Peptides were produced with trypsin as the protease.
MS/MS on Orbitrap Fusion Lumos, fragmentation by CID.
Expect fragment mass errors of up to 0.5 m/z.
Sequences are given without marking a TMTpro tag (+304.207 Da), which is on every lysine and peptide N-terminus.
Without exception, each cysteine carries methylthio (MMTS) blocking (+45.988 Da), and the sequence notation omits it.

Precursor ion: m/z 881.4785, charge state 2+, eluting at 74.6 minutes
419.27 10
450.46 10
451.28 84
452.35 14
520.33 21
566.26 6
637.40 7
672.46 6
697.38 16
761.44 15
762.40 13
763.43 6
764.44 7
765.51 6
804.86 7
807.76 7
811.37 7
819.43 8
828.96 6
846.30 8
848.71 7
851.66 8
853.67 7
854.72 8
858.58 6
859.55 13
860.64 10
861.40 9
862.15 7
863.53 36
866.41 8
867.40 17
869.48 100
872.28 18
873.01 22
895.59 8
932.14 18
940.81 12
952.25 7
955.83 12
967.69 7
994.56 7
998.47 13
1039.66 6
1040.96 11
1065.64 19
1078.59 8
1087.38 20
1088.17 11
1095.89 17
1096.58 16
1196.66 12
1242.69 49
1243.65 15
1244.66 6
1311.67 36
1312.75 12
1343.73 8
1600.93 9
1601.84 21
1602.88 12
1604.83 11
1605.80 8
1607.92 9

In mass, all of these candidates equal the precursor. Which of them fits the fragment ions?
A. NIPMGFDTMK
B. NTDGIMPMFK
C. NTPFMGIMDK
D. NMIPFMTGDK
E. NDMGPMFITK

It is C, NTPFMGIMDK. b and y ions matched: 5 for A, 7 for B, 16 for C, 7 for D and 8 for E.

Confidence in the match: 99%
Peak annotations: 451.28 [y1], 1242.69 [y8], 1311.67 [b9], 520.33 [b2], 1065.64 [b7], 867.40 [y5 or a5], 697.38 [y3], 1243.65 [y8+i], 452.35 [y1+i], 998.47 [y6], 1196.66 [b8], 1312.75 [b9+i], 419.27 [b1], 895.59 [b5], 1343.73 [y9], 764.44 [b4], 566.26 [y2], 672.46 [y9^2]